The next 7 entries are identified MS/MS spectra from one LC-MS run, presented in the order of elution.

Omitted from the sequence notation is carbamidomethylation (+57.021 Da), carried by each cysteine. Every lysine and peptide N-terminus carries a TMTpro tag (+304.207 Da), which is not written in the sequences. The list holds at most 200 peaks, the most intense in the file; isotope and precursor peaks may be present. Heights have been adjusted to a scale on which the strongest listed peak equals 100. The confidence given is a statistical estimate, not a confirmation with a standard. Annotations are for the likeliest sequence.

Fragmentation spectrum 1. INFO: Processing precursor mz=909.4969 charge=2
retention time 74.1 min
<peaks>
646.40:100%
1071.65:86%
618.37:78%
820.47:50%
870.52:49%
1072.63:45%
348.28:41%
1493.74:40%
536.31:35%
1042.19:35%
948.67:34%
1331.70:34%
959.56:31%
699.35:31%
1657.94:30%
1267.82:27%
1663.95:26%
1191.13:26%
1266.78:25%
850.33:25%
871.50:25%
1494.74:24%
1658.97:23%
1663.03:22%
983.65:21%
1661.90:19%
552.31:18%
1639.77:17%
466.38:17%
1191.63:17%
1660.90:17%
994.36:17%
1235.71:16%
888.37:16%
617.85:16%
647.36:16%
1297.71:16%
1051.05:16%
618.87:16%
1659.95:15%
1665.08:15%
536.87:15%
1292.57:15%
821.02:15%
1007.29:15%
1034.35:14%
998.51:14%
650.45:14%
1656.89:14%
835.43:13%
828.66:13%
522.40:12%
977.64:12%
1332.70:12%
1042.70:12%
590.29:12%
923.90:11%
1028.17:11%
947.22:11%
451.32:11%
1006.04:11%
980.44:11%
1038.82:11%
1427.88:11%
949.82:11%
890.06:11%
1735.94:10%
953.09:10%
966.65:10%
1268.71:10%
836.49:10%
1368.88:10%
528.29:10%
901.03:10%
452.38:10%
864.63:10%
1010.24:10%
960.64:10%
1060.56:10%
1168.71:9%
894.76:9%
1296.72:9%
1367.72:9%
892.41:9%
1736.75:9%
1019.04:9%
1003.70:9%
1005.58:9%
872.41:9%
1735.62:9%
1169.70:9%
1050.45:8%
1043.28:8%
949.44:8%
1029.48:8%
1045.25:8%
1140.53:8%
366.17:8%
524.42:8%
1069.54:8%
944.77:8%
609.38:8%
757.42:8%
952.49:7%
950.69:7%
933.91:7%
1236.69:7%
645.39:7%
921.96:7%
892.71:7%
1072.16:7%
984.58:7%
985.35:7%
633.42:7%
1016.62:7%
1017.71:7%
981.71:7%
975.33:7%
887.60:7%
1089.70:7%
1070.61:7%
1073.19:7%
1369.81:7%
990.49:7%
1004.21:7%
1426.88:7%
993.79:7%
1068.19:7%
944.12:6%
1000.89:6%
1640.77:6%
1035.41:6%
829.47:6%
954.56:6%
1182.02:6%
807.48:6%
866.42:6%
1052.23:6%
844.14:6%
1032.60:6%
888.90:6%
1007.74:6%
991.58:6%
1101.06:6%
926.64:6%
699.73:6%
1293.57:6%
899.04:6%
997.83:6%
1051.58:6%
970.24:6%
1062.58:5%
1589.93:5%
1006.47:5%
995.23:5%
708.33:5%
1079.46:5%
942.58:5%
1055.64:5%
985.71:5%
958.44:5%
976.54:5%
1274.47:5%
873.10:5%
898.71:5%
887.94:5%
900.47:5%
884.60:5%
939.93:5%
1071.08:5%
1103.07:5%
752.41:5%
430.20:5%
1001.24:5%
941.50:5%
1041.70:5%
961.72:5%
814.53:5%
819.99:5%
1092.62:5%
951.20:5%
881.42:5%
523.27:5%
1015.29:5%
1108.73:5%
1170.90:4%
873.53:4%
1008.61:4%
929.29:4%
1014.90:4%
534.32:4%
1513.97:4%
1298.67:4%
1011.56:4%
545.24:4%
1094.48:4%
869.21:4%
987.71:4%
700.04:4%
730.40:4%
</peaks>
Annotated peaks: [(451.32, "y1"), (522.40, "y2"), (523.27, "y2 isotope"), (524.42, "a2"), (534.32, "b2-H2O"), (552.31, "b2"), (633.42, "y3-NH3"), (650.45, "y3"), (807.48, "a4"), (835.43, "b4"), (870.52, "y5"), (871.50, "y5 isotope"), (948.67, "b5"), (966.65, "y6-NH3"), (983.65, "y6"), (984.58, "y6 isotope"), (1005.58, "b6"), (1168.71, "b7"), (1266.78, "y8"), (1296.72, "b8"), (1367.72, "b9"), (1426.88, "y9")]
Best match: SCPWLGYQAK (confidence 0.90)
Molecular formula: C71[13C]14H130N16[15N]4O21S | Protein match: Lipase I (LIPI, A0A1D5QVU5) | Organism: Macaca mulatta | Order taken from the database: P3-W4

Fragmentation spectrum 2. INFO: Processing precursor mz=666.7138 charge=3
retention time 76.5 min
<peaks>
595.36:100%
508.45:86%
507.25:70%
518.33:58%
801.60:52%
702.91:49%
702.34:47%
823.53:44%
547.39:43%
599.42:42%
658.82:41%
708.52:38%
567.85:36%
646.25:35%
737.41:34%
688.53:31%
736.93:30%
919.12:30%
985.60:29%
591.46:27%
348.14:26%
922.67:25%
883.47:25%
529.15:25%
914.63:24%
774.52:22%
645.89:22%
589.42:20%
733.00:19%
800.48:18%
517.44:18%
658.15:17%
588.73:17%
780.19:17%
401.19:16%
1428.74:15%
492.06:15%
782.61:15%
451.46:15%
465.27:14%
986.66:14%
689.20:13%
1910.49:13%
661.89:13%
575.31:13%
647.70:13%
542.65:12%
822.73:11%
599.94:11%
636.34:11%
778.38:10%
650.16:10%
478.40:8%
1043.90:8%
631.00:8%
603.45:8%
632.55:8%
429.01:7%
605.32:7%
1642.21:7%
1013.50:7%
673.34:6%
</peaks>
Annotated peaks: [(401.19, "b4++"), (451.46, "y1"), (507.25, "b6++"), (508.45, "y2"), (517.44, "b2"), (588.73, "b7++"), (595.36, "y3"), (599.42, "y8++"), (636.34, "a3"), (646.25, "b8++"), (702.34, "b9++"), (708.52, "y4"), (736.93, "b10-H2O++"), (774.52, "b11++"), (801.60, "b4"), (822.73, "y5"), (985.60, "y6"), (986.66, "y6 isotope"), (1013.50, "b6")]
Best match: VLFHPDYNISGK (confidence 0.99)
Molecular formula: C81[13C]14H146N18[15N]4O24 | Order taken from the database: V1-L2, F3-H4, P5-D6

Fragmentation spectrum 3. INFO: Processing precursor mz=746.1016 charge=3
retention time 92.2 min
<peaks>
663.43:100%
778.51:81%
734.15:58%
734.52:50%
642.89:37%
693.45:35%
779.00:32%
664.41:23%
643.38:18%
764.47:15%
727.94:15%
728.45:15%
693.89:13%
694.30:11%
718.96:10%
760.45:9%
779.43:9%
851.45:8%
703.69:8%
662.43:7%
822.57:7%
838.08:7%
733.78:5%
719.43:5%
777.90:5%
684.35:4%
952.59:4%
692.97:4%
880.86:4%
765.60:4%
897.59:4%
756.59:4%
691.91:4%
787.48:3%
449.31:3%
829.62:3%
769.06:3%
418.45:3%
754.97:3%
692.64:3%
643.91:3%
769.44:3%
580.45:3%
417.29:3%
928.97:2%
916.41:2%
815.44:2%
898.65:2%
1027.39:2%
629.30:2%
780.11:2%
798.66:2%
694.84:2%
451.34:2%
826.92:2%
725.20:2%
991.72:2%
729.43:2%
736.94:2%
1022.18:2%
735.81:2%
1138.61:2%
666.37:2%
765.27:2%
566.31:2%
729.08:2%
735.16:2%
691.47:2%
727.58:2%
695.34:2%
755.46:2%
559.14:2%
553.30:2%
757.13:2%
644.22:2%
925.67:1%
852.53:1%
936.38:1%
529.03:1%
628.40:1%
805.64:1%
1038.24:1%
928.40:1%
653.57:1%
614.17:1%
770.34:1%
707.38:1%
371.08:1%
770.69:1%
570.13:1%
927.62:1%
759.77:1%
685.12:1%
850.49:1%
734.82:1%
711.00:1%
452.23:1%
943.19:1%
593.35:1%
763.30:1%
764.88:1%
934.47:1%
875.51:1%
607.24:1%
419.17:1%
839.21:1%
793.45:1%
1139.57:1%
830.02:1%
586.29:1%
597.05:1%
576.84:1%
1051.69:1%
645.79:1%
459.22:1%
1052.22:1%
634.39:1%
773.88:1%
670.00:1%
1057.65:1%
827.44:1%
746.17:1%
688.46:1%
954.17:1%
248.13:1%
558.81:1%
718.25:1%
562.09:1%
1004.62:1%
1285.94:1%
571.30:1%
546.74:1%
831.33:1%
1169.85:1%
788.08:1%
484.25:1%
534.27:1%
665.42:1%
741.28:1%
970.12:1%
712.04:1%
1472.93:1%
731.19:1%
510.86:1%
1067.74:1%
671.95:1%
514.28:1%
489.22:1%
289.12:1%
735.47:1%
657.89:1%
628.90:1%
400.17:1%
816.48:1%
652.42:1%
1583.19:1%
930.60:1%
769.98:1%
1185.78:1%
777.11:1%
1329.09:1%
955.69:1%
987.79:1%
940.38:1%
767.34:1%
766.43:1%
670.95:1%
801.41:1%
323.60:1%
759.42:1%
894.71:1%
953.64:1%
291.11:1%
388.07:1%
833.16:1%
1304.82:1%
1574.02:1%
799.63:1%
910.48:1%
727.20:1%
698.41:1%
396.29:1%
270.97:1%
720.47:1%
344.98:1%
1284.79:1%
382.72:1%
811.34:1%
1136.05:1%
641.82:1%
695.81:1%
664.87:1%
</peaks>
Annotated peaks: [(418.45, "b1"), (451.34, "y1"), (642.89, "b9++"), (663.43, "y3"), (664.41, "y3 isotope"), (693.45, "b10++"), (727.94, "b11-H2O++"), (764.47, "y4"), (778.51, "b12-H2O++"), (787.48, "b12++"), (798.66, "b5"), (799.63, "b5 isotope"), (851.45, "y5"), (852.53, "y5 isotope"), (897.59, "b6"), (898.65, "b6 isotope"), (952.59, "y6"), (953.64, "y6 isotope")]
Best match: LPLVAVCQVTSTPDK (confidence 0.99)
Molecular formula: C87[13C]14H172N20[15N]4O29S | Protein match: Deaminated glutathione amidase (NIT1, F6WTF4) | Organism: Macaca mulatta | Order taken from the database: P2-A5, C7-V9, P13-D14

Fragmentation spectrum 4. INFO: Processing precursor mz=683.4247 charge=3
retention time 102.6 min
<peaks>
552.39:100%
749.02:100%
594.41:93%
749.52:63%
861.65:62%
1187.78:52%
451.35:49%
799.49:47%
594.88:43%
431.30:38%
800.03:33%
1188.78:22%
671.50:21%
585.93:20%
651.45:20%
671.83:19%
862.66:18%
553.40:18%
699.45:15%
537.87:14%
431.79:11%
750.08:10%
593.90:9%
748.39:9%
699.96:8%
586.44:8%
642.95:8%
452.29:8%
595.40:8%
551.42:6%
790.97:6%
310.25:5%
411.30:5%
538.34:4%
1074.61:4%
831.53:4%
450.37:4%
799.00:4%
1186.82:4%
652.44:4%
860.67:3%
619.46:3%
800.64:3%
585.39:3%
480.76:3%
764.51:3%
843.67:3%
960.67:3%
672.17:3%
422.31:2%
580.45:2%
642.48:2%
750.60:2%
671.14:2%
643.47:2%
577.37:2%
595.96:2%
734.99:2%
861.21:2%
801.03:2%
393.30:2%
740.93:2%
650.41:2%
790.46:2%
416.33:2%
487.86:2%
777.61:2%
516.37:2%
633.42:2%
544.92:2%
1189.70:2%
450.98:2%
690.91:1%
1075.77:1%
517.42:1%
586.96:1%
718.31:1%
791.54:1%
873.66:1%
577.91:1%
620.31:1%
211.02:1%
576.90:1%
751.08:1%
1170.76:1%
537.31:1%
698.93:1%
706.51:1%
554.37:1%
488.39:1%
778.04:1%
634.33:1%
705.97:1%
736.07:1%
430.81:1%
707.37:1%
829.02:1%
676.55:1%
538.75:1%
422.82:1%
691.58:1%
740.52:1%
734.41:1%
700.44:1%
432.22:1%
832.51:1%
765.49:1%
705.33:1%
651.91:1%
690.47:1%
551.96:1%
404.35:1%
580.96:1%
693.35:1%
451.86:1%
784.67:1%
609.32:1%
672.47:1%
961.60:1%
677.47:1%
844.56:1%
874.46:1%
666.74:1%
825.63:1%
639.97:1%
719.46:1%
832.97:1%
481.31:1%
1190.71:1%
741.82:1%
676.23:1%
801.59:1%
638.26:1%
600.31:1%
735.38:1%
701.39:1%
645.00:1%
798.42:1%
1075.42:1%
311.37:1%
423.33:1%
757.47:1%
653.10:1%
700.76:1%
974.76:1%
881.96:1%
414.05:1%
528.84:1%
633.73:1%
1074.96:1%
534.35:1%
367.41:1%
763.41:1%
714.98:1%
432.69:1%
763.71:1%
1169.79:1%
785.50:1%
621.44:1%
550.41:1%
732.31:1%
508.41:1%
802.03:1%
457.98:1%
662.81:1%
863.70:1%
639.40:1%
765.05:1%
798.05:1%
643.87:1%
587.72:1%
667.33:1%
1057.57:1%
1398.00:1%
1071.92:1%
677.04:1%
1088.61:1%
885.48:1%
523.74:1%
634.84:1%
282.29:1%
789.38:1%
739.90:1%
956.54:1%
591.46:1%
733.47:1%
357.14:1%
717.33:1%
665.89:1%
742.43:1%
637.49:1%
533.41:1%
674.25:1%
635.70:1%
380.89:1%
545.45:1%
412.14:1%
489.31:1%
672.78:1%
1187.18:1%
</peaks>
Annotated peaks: [(431.30, "y5++"), (451.35, "y1"), (480.76, "b6++"), (537.87, "b7++"), (552.39, "y2"), (553.40, "y2 isotope"), (585.39, "b8-H2O++"), (586.44, "b3-H2O"), (594.41, "b8++"), (642.95, "b9++"), (651.45, "y3"), (699.45, "b10++"), (749.02, "b11++"), (764.51, "y4"), (799.49, "b12++"), (831.53, "b5"), (832.51, "b5 isotope"), (843.67, "y5-H2O"), (844.56, "y5-H2O isotope"), (861.65, "y5"), (862.66, "y5 isotope"), (960.67, "b6"), (961.60, "b6 isotope"), (1074.61, "b7"), (1187.78, "b8"), (1188.78, "b8 isotope")]
Best match: VLSNIENLPLVTK (confidence 0.99)
Molecular formula: C81[13C]14H164N18[15N]4O26 | Protein match: Secreted Ly-6/uPAR domain-containing protein 2 (SLURP2, P0DP61) | Organism: Macaca mulatta | Order taken from the database: V1-I5

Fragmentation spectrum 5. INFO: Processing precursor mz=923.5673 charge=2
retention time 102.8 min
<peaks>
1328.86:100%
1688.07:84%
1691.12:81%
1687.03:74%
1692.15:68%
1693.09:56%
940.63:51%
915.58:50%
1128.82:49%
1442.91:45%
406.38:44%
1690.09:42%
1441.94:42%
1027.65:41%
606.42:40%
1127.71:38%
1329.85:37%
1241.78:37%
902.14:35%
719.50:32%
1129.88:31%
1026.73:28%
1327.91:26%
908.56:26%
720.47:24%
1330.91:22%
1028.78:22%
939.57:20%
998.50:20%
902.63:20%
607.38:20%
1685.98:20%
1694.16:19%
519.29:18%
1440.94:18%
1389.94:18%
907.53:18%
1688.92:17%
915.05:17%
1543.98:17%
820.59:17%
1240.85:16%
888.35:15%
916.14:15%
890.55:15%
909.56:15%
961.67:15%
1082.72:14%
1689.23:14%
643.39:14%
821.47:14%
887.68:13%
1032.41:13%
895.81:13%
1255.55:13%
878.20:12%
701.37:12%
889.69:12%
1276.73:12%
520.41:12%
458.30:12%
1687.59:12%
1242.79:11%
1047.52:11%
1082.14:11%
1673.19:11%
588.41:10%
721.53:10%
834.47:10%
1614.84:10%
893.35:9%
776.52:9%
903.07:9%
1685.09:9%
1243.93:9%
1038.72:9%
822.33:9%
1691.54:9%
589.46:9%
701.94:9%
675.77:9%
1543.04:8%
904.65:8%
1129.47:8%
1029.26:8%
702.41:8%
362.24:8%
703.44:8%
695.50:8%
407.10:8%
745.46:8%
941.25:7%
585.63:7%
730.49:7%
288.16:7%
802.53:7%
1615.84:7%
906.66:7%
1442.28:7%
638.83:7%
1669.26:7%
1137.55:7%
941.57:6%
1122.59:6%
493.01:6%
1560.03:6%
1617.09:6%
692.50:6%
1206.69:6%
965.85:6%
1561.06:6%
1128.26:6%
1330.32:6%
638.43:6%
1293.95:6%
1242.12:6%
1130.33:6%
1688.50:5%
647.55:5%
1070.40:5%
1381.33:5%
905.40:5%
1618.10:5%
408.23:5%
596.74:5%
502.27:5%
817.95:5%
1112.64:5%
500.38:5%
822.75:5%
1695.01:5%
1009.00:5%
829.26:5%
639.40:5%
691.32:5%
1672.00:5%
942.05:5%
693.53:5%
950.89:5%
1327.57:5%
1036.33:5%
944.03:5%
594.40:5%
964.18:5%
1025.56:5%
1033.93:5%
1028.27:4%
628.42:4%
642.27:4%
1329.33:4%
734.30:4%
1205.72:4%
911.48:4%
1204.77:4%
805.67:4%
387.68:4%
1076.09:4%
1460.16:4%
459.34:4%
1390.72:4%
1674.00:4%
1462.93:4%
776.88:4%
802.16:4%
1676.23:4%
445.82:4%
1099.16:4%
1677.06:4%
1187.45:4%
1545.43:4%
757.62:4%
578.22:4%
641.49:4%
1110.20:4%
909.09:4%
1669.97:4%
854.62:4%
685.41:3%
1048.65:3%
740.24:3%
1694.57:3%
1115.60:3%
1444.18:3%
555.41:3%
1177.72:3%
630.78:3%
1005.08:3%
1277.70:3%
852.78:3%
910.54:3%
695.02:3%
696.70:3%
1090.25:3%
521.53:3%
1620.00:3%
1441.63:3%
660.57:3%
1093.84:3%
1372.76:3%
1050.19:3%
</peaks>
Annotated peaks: [(406.38, "b1"), (458.30, "y4"), (459.34, "y4 isotope"), (519.29, "b2"), (588.41, "b3-H2O"), (606.42, "b3"), (607.38, "b3 isotope"), (719.50, "b4"), (802.53, "b5-H2O"), (820.59, "b5"), (889.69, "b6-H2O"), (907.53, "b6"), (939.57, "y9"), (1026.73, "y10"), (1127.71, "y11"), (1204.77, "b9"), (1240.85, "y12"), (1327.91, "y13"), (1440.94, "y14"), (1441.94, "b12-H2O"), (1672.00, "b14")]
Best match: TISLTSPSLALAVIR (confidence 0.99)
Molecular formula: C77[13C]7H149N19[15N]2O24 | Protein match: Adhesion G-protein coupled receptor G2 (EGK_20311, A0A8J8Y8Z3) | Organism: Macaca mulatta | Order taken from the database: P7-L9, A10-L11, A12-I14

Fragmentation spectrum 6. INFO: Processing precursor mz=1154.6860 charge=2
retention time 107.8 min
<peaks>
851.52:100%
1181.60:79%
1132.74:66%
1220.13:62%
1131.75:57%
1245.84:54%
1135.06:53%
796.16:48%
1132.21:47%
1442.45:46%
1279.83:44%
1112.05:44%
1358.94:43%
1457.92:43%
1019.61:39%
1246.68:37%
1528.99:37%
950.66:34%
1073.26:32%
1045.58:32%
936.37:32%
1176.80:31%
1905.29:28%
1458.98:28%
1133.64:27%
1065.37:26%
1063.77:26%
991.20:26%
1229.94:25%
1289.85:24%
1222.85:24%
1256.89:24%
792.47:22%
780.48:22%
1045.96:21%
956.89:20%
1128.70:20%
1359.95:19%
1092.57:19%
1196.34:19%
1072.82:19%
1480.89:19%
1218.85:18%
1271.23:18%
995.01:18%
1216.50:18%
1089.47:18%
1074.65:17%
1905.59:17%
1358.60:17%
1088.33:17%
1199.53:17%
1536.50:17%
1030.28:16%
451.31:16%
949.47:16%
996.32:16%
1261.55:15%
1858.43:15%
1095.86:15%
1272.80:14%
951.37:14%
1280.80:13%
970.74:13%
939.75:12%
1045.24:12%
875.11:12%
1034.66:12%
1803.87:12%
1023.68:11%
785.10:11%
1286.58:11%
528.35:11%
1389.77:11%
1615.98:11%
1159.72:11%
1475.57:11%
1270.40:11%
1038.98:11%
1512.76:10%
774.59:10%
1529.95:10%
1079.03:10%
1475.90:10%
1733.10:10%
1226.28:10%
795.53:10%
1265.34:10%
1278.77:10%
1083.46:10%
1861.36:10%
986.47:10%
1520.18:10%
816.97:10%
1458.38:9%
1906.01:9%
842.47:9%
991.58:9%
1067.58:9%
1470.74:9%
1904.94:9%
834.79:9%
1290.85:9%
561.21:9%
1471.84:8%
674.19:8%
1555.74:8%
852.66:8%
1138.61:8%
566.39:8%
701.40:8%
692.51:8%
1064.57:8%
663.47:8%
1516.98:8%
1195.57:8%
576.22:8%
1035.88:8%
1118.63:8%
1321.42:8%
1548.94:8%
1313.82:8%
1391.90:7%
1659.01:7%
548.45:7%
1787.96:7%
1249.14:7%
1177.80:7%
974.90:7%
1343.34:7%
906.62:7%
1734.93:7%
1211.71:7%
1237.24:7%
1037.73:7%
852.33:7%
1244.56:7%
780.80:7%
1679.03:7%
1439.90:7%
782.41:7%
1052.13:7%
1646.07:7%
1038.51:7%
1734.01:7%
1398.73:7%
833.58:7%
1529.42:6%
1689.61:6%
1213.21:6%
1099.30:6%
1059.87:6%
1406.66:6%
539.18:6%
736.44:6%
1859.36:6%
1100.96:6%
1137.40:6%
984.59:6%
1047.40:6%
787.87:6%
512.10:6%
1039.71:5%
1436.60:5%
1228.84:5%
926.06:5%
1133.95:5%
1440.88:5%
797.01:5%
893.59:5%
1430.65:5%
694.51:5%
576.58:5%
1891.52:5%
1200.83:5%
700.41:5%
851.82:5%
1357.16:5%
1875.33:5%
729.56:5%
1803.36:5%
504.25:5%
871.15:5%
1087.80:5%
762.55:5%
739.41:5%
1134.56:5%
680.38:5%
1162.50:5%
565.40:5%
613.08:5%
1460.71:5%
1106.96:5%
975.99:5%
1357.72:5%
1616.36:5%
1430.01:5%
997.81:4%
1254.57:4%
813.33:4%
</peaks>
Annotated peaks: [(451.31, "y1"), (565.40, "y2"), (663.47, "b4"), (762.55, "y4-H2O"), (774.59, "b5-H2O"), (780.48, "y4"), (792.47, "b5"), (833.58, "y5-H2O"), (851.52, "y5"), (906.62, "b6"), (950.66, "y6"), (991.58, "a7"), (1019.61, "b7"), (1063.77, "y7"), (1064.57, "y7 isotope"), (1132.74, "b8"), (1133.64, "b8 isotope"), (1159.72, "y8-NH3"), (1176.80, "y8"), (1177.80, "y8 isotope"), (1228.84, "b9-NH3"), (1245.84, "b9"), (1246.68, "b9 isotope"), (1289.85, "y9"), (1290.85, "y9 isotope"), (1358.94, "b10"), (1359.95, "b10 isotope"), (1430.01, "a11"), (1439.90, "b11-H2O"), (1457.92, "b11"), (1516.98, "y11"), (1528.99, "b12"), (1615.98, "b13"), (1646.07, "y12"), (1733.10, "y13"), (1734.01, "y13 isotope"), (1905.29, "y15")]
Best match: VTASENLLLLVASQNK (confidence 0.99)
Molecular formula: C90[13C]14H180N22[15N]4O31 | Order taken from the database: T2-A3

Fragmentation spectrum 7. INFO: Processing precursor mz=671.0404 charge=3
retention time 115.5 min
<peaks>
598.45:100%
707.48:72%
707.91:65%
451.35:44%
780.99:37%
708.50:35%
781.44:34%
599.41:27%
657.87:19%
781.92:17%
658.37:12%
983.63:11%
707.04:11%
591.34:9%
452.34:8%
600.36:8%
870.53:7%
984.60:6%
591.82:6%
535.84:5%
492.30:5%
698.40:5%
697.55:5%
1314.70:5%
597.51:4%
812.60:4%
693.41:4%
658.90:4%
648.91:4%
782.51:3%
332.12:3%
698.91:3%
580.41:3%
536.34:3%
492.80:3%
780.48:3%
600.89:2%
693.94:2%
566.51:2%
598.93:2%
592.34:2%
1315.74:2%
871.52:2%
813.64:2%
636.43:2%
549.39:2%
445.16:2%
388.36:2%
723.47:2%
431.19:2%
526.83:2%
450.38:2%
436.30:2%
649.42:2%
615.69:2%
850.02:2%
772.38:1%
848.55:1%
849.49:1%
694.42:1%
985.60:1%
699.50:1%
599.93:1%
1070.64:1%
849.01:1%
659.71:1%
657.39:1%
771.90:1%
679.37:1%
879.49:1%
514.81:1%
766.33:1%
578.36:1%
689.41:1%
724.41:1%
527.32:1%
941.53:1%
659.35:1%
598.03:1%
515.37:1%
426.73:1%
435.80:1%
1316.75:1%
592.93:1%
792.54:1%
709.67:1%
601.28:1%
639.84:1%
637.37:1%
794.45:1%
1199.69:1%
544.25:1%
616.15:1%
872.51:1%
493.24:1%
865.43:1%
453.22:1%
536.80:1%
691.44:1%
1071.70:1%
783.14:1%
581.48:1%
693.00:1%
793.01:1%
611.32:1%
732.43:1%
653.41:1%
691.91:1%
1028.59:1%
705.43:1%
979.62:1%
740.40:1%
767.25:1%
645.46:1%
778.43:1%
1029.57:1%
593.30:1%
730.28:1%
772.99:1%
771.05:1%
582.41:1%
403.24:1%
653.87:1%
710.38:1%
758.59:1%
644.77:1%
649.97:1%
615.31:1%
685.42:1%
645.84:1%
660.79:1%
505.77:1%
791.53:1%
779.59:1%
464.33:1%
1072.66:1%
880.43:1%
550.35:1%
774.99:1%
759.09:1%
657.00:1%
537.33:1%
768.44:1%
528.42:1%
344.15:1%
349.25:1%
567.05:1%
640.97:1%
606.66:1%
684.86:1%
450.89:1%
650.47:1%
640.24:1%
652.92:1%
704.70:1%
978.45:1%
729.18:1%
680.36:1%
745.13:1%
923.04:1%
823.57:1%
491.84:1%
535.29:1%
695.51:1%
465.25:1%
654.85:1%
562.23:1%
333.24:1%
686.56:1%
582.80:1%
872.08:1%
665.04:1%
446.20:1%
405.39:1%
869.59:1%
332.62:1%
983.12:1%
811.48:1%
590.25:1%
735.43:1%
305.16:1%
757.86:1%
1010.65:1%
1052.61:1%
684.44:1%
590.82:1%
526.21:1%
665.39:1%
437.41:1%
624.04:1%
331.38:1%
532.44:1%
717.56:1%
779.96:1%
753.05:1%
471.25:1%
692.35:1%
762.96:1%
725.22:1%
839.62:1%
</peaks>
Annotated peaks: [(451.35, "y1"), (452.34, "y1 isotope"), (492.30, "b6++"), (535.84, "b7++"), (549.39, "b2"), (550.35, "b2 isotope"), (580.41, "y2-H2O"), (581.48, "y2-H2O isotope"), (591.34, "b8-H2O++"), (598.45, "y2"), (636.43, "b3"), (637.37, "b3 isotope"), (648.91, "b9-H2O++"), (657.87, "b9++"), (697.55, "y3"), (698.40, "b10-H2O++"), (707.48, "b10++"), (780.99, "b11++"), (812.60, "y4"), (813.64, "y4 isotope"), (870.53, "b5"), (871.52, "b5 isotope"), (983.63, "b6"), (984.60, "b6 isotope"), (1314.70, "b9"), (1315.74, "b9 isotope")]
Best match: MLSSFLSEDVFK (confidence 0.99)
Molecular formula: C80[13C]14H149N15[15N]4O26S | Protein match: Aminopeptidase (ANPEP, F6VKN1) | Organism: Macaca mulatta | Order taken from the database: M1-L2, S4-F5

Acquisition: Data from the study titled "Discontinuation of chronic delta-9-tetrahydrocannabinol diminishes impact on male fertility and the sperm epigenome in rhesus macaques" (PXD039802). The sample is from Macaca mulatta. Seminal fluid proteins digested on S-Trap micro with trypsin, labelled with TMTpro 18-plex in two plexes with pooled references; 2D reversed-phase fractionation (20 fractions), 140-min LC, Orbitrap Fusion SPS-MS3. Recorded for this sample: run type: fraction series; material: seminal fluid; mixed conditions: pre-THC, moderate THC, heavy THC and post-discontinuation samples plus pooled reference. Proteins were proteolysed with trypsin. Run on Orbitrap Fusion. Fragment m/z values are accurate only to about 0.5.